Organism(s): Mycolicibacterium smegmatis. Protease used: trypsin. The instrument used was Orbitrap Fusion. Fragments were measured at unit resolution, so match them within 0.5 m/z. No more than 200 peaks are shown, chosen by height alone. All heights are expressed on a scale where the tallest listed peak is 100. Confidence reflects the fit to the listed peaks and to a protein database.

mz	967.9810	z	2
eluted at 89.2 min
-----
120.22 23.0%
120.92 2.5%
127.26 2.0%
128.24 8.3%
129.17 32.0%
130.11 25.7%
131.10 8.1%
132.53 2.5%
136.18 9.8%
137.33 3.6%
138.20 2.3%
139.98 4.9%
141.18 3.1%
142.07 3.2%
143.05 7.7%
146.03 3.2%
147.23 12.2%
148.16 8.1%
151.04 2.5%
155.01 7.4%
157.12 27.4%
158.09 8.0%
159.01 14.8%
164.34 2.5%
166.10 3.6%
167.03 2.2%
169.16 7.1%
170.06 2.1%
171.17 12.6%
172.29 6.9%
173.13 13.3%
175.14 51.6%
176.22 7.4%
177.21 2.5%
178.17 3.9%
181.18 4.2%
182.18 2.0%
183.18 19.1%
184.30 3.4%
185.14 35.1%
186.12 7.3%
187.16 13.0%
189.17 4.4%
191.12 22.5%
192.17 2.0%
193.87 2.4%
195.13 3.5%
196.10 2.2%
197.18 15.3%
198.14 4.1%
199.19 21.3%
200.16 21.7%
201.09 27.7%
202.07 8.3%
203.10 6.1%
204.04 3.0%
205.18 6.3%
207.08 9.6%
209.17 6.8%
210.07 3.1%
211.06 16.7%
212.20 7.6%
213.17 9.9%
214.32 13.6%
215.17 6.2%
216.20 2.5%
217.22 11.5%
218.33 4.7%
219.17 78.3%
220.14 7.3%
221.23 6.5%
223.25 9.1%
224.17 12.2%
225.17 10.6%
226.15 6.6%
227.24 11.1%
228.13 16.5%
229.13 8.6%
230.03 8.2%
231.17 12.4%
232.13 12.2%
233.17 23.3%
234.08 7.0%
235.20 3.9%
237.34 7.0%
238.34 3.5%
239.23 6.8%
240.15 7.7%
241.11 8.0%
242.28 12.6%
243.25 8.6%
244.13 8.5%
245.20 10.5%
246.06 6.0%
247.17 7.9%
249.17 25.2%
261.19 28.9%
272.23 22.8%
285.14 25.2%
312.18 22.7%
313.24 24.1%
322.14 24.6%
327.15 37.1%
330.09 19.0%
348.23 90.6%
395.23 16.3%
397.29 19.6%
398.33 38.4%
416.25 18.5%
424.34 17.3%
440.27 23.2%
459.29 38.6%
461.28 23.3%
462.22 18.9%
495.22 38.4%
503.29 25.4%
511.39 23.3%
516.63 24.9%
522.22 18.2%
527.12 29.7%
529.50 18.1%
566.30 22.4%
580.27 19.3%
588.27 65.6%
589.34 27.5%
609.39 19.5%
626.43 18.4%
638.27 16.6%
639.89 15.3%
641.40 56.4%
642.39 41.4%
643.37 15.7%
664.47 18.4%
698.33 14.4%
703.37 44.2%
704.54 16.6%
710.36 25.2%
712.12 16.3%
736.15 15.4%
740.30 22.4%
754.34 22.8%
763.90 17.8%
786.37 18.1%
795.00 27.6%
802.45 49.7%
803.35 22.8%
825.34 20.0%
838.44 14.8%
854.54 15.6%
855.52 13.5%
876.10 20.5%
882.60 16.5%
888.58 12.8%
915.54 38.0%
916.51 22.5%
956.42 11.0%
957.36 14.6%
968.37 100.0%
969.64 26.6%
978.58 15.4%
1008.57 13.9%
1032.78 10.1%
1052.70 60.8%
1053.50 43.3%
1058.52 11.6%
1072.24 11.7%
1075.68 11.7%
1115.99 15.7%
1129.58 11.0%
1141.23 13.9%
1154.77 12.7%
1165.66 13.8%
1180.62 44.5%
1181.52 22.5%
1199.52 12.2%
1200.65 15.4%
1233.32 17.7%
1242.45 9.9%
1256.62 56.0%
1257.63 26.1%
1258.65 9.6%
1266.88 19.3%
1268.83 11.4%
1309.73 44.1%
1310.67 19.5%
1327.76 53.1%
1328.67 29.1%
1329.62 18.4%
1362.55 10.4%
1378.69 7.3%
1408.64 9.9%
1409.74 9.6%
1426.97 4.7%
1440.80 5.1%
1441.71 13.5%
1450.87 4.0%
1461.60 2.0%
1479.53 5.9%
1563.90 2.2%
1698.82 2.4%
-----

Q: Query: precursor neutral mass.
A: 1933.947 Da, which is the difference m/z − 1.00728 multiplied by 2.

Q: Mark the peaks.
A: 175.14 is y1 +R, 322.14 is y2 +F, 459.29 is y3 +H, 588.27 is y4 +E, 703.37 is y5 +D, 802.45 is y6 +V, 915.54 is y7 +I, 1052.70 is y8 +H, 527.12 is y8^2, 1199.52 is y9 +F, 1256.62 is y10 +G, 1327.76 is y11 +A, 664.47 is y11^2, 1440.80 is y12 +L, 219.17 is b2 +FA, 348.23 is b3 +E, 495.22 is b4 +F, 157.12 is y1-18, 1698.82 is y14-18, 201.09 is b2-18, 330.09 is b3-18, 191.12 is a2, 589.34 is y4 13C, 704.54 is y5 13C, 803.35 is y6 13C, 916.51 is y7 13C, 1053.50 is y8 13C, 1257.63 is y10 13C, 1328.67 is y11 13C

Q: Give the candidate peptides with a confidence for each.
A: FAEFLAGFHIVDEHFR
Reliability: confident
Lower-ranked matches: n/a

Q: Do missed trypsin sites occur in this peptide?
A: It has none.

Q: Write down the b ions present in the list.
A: b2, b3 and b4.

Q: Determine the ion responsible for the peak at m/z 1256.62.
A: The annotation at m/z 1256.62 is y10, which stands for the last 10 residues (GFHIVDEHFR), charge 1+.

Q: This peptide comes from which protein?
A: Glucose-6-phosphate isomerase (pgi, A0R3N9), residues 288 to 303.